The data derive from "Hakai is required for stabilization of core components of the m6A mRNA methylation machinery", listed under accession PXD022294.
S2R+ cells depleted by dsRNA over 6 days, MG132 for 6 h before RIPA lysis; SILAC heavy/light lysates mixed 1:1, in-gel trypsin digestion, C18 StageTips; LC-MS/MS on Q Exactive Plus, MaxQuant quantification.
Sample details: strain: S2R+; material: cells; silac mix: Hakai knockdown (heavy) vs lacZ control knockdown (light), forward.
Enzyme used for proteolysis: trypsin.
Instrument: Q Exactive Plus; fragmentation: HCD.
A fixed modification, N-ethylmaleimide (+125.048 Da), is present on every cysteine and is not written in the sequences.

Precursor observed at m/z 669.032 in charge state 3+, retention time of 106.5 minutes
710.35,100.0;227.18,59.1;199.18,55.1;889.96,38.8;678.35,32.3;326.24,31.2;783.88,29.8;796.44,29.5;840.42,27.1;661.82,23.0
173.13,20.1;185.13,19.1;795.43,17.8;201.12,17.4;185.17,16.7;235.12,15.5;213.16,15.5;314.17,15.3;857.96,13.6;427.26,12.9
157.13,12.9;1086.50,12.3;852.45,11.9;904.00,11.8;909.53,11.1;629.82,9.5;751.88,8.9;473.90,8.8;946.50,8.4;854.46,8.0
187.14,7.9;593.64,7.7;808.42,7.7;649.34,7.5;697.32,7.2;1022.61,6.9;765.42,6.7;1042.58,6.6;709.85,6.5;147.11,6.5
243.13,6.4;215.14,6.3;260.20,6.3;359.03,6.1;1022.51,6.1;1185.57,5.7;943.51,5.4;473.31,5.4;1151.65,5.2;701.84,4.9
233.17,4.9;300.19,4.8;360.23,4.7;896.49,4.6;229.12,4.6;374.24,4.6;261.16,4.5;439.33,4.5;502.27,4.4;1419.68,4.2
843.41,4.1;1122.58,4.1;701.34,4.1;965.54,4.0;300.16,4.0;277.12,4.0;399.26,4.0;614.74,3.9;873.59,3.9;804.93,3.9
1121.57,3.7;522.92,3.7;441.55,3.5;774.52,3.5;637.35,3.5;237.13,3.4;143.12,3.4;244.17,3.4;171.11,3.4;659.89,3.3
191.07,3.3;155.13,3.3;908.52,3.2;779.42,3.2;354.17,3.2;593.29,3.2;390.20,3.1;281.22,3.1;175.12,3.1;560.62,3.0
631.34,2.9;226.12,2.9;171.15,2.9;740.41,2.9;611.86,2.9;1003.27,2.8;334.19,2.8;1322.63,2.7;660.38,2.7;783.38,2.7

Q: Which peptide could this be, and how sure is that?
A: ILVLFPHVNEGHFAVM[Oxidation]R[Label:13C(6)15N(4)]
How sure: 0.99
Other contenders: nothing close

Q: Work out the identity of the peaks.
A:
710.35,y(12)++
227.18,b(2)
199.18,a(2)
889.96,y(15)++
678.35,y(12)-CH4SO++
326.24,b(3)
783.88,y(13)++
840.42,y(14)++
661.82,y(11)++
185.13,y(1)
185.17,int LV-CO
235.12,int PH
213.16,int LV
857.96,y(15)-CH4SO++
1086.50,y(9)
629.82,y(11)-CH4SO++
751.88,y(13)-CH4SO++
946.50,y(16)++
593.64,y(15)+++
808.42,y(14)-CH4SO++
649.34,y(5)
1022.51,y(9)-CH4SO
1185.57,y(10)
473.31,int LVLF
701.84,y(12)-NH3++
233.17,int LF-CO
360.23,int VLF
261.16,int LF
439.33,b(4)
502.27,y(4)
1419.68,y(12)
843.41,y(7)
701.34,y(12)-H2O++
1121.57,y(10)-CH4SO
237.13,int HV
143.12,int AV-CO
171.11,int AV
779.42,b(14)-NH3++
593.29,y(10)++
560.62,y(14)+++
631.34,y(16)+++
334.19,int PHV
1322.63,y(11)